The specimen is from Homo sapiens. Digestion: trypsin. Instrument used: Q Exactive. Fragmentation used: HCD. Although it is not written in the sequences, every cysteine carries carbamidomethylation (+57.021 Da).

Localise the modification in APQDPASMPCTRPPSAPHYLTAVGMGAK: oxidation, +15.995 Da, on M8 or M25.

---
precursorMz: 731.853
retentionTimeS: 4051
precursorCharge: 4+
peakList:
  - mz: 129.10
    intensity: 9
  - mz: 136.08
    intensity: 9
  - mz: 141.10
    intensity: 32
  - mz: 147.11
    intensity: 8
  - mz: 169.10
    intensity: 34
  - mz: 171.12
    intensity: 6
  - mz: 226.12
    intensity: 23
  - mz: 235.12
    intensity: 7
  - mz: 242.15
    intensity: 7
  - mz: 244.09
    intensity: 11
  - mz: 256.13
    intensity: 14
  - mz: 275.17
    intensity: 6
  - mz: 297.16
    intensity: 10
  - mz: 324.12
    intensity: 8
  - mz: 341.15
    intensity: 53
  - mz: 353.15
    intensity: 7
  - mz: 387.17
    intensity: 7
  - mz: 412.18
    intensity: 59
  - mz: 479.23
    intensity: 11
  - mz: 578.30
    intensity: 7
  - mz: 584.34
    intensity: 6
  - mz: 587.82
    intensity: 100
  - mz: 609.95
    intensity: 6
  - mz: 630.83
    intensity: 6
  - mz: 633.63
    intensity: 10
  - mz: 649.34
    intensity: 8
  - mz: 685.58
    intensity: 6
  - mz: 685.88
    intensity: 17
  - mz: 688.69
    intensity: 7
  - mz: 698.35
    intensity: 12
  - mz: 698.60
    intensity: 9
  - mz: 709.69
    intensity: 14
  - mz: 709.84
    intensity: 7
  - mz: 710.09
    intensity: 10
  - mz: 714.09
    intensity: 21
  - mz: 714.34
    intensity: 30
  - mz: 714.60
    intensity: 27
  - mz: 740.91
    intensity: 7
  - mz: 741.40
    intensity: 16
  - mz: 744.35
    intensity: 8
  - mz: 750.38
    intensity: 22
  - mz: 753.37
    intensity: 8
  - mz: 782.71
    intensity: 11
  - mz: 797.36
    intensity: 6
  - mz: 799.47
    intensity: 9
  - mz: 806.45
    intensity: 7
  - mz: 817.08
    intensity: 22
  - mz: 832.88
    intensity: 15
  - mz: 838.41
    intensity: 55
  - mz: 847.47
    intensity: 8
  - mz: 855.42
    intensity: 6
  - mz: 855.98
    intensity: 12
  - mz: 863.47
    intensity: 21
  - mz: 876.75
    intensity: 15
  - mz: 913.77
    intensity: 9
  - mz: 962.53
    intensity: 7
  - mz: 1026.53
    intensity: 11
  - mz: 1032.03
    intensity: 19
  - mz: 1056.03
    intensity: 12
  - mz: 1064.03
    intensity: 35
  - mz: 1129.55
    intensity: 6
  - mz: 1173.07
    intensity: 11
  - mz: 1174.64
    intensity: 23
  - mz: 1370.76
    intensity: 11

Putting the modification on M25 matches b16^2 at 832.88, y9 at 863.47 and y20^2 at 1064.03; putting it on M8 does not. Modified at M25: APQDPASMPCTRPPSAPHYLTAVGM[Oxidation]GAK.

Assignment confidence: very strong, 99%
Peak labels:
129.10: y1-H2O
136.08: immonium Y
141.10: a2
147.11: y1
169.10: b2
171.12: int(AV)
226.12: int(PQ)
235.12: int(PH)
244.09: int(QD)
256.13: int(PAS)
275.17: y3
297.16: b3
341.15: int(PQD)
387.17: int(PASM)
412.18: b4
479.23: y5
578.30: y6
630.83: y12^2
633.63: b18^3
649.34: y7
709.69: y20^3
714.09: y27^4
714.34: y27^4+i
714.60: y27^4+2i
750.38: y8
753.37: y21^3
797.36: b15^2
799.47: y9-CH4SO
832.88: b16^2
838.41: y24^3
863.47: y9
876.75: y25^3
962.53: y10-CH4SO
1026.53: y10
1032.03: y20-CH4SO^2
1064.03: y20^2
1129.55: y21^2
1173.07: y22^2